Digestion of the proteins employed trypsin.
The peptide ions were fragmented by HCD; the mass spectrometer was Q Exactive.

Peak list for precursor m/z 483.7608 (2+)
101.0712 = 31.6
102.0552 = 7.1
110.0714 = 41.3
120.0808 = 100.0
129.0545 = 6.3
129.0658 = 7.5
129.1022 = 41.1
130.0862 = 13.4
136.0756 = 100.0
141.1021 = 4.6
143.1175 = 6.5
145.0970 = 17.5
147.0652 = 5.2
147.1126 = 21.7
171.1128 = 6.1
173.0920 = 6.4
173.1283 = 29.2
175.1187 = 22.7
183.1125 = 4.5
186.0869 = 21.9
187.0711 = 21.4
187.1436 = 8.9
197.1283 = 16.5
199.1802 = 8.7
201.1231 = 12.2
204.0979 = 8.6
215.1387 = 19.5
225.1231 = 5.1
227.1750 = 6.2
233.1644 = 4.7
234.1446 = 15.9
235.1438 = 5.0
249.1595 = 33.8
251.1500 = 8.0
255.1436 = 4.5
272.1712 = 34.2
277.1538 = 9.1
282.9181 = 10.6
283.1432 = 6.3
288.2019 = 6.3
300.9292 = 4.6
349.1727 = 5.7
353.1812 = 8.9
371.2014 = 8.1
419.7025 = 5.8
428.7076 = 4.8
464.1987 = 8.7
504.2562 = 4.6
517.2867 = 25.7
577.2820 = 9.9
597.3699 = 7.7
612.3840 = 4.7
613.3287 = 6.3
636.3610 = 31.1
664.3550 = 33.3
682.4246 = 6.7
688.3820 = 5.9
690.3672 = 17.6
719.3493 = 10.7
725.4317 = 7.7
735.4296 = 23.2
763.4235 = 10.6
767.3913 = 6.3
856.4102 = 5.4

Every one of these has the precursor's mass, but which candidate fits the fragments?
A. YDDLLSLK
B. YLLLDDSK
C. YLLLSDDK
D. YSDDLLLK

Answer B: YLLLDDSK. The matched b and y ions number 1 for A, 7 for B, 5 for C and 1 for D.

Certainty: 99%
Marked peaks: 136.08 (imm Y) | 129.10 (y1-H2O) | 249.16 (a2) | 147.11 (y1) | 690.37 (y6) | 234.14 (y2) | 130.09 (y1-NH3) | 577.28 (y5) | 277.15 (b2) | 464.20 (y4) | 349.17 (y3)